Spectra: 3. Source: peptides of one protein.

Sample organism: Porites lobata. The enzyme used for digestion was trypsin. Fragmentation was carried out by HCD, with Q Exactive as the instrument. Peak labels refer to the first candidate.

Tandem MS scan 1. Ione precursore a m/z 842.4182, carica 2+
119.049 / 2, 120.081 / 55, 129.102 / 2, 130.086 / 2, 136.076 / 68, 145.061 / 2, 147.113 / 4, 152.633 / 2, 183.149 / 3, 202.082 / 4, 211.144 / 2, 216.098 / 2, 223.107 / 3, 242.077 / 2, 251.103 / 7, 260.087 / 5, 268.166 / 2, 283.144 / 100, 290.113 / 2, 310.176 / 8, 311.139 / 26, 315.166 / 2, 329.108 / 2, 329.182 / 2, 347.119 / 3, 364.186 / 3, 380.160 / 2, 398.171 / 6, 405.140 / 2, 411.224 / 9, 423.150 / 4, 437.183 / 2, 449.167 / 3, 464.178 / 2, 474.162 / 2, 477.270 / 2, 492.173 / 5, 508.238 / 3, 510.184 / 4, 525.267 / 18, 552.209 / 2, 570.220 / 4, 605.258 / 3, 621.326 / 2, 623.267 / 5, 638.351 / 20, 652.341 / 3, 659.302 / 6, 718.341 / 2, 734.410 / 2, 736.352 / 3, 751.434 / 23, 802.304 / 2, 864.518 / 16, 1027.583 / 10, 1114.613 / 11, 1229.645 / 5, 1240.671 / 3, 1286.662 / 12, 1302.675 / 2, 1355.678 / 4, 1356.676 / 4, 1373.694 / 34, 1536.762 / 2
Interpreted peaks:
120.081,immonium F
129.102,y1-H2O
130.086,y1-NH3
136.076,immonium Y
145.061,internal SG
147.113,y1
216.098,internal NT
223.107,internal YS-CO
242.077,internal SGD-H2O
251.103,internal YS
260.087,internal SGD
283.144,a2
310.176,y2
311.139,b2
329.182,internal LNT
347.119,internal SGDS
364.186,internal SYI
380.160,b3-H2O
398.171,b3
411.224,y3
423.150,internal YSGD
437.183,b4-H2O
477.270,internal SYII
508.238,y4-NH3
525.267,y4
552.209,b5-H2O
570.220,b5
621.326,y5-NH3
638.351,y5
734.410,y6-NH3
751.434,y6
802.304,b7-H2O
864.518,y7
1027.583,y8
1114.613,y9
1229.645,y10
1286.662,y11
1355.678,y12-H2O
1356.676,y12-NH3
1373.694,y12
1536.762,y13
Likeliest peptide: FYSGDSYIILNTYK (firm, 99%)

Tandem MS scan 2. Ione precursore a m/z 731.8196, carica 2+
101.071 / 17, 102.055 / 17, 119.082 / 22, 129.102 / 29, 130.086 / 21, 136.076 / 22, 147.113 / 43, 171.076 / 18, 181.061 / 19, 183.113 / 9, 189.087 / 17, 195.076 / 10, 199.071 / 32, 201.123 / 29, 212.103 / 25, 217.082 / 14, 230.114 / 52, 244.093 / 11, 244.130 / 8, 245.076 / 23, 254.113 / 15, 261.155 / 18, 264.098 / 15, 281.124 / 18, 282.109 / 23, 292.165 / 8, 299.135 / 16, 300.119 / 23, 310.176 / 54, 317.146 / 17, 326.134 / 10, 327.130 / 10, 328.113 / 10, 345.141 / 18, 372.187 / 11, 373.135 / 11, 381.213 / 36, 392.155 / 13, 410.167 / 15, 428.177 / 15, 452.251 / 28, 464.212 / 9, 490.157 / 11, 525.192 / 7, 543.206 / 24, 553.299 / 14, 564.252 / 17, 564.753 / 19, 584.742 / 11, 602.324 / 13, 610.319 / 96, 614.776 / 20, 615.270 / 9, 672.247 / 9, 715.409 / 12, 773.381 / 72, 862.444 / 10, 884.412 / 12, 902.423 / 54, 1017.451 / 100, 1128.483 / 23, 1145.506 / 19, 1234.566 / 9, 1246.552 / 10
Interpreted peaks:
101.071,immonium Q
102.055,a1
129.102,y1-H2O
130.086,y1-NH3
136.076,immonium Y
147.113,y1
189.087,a2
199.071,b2-H2O
212.103,internal TQ-H2O
217.082,b2
230.114,internal TQ
244.093,internal QD
244.130,internal TAA
245.076,internal DE
292.165,y2-H2O
299.135,internal STQ-H2O
300.119,b3-H2O
310.176,y2
317.146,internal STQ
327.130,internal TQD-H2O
345.141,internal TQD
373.135,internal QDE
381.213,y3
428.177,b4-H2O
452.251,y4
543.206,b5-H2O
553.299,y5
564.252,y10-H2O++
564.753,y10-H2O++ iso1
610.319,y6
614.776,y11-H2O++
615.270,y11-NH3++
672.247,b6-H2O
773.381,y7
884.412,y8-H2O
902.423,y8
1017.451,y9
1128.483,y10-NH3
1145.506,y10
1246.552,y11
Likeliest peptide: ESTQDEYGTAAYK (firm, 99%)
Apparently also in the isolation window: EVDEQM(+15.99)LNVQNK (2+, m/z 731.85): y2 261.155, y5 602.324, y6 715.409, y7 862.444, y10 1234.566

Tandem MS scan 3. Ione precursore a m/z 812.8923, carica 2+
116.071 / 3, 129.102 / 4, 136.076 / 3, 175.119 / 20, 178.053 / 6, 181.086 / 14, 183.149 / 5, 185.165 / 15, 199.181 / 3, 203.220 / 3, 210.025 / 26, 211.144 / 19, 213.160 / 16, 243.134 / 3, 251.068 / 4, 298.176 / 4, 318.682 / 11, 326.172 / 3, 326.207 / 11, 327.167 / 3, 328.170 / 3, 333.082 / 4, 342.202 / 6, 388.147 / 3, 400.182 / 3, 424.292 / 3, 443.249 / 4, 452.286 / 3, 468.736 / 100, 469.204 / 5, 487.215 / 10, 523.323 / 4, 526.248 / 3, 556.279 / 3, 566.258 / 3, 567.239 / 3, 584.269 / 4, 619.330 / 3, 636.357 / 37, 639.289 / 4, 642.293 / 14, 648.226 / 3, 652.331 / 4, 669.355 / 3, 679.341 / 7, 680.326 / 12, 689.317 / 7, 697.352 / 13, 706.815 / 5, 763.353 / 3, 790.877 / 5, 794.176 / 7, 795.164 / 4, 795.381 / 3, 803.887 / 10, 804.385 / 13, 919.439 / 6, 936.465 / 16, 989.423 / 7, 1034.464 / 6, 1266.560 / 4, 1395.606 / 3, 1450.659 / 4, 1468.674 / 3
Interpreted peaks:
175.119,y1
185.165,a2
213.160,b2
243.134,internal LE
342.202,b3
443.249,b4
468.736,y9++
526.248,y10++
556.279,b5-H2O
619.330,y5-NH3
636.357,y5
642.293,y12++
689.317,b6
706.815,y13++
763.353,y14++
803.887,precursor-H2O++
804.385,precursor-NH3++
919.439,y9-NH3
936.465,y9
989.423,b10
1034.464,y10-NH3
1266.560,y12-NH3
1395.606,y13-NH3
1450.659,b14
Likeliest peptide: VLETMDGGADTGFRR (firm, 99%)

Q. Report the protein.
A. Gelsolin-like domain-containing protein (PLOB_00030626, A0ABN8S370).

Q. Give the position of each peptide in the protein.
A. FYSGDSYIILNTYK (69-82), ESTQDEYGTAAYK (100-112), VLETMDGGADTGFRR (144-158).

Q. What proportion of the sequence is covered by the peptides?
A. 42 out of 221 residues (19%).